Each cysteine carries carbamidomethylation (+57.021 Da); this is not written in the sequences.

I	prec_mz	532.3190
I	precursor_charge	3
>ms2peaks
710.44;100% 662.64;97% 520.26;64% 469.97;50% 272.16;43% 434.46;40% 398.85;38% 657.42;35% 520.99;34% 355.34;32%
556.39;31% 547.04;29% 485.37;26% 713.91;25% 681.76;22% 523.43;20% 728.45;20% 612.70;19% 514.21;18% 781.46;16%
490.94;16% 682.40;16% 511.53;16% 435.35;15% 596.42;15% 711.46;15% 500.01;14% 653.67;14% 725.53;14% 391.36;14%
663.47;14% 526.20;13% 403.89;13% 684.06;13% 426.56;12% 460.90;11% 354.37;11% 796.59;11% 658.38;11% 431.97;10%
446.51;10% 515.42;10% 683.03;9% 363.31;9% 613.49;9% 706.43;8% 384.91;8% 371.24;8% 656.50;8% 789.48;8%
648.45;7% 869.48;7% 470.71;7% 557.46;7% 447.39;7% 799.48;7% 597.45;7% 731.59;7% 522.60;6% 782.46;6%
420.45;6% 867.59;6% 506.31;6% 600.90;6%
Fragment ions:
m/z 272.16: y2
m/z 355.34: b3
m/z 363.31: b7^2
m/z 371.24: y3
m/z 398.85: b8^2
m/z 434.46: b9^2
m/z 460.90: b10-18^2
m/z 469.97: b10^2
m/z 485.37: y4
m/z 511.53: b11-18^2
m/z 520.26: b11^2
m/z 547.04: b12-18^2
m/z 556.39: y5
m/z 557.46: y5 isotope
m/z 657.42: y6
m/z 658.38: y6 isotope
m/z 662.64: b14^2
m/z 725.53: b7
m/z 728.45: y7
m/z 796.59: b8
m/z 799.48: y8
m/z 867.59: b9
Sequences that fit:
1. RVVGLSLAAATANVPR [high]
Modified residues: none
Calculated monoisotopic mass: 1593.9315 Da
Error: +2.3 ppm
Share of listed intensity explained: 50%
Bond coverage: 9 of 15
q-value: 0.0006
Protein: methylcrotonoyl-CoA carboxylase (CHLRE_03g181200v5, A0A2K3DXT5)
Precursor neutral mass: 1593.935 Da
Stretches of unproven order: R1-V3, G4-L7, P15-R16

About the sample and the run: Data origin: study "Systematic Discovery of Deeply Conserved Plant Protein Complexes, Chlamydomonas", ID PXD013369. The sample was taken from Chlamydomonas reinhardtii. Sample conditions: run type: fraction series; strain: UTEX 2337 (cell wall-less); material: whole cells; extract: nuclear extract (CelLytic PN kit); method: size exclusion fractionation (BioSep-SEC-s4000), Orbitrap Fusion; fraction: 27. Peptides were produced with trypsin as the protease. Fragments were measured at unit resolution, so match them within 0.5 m/z.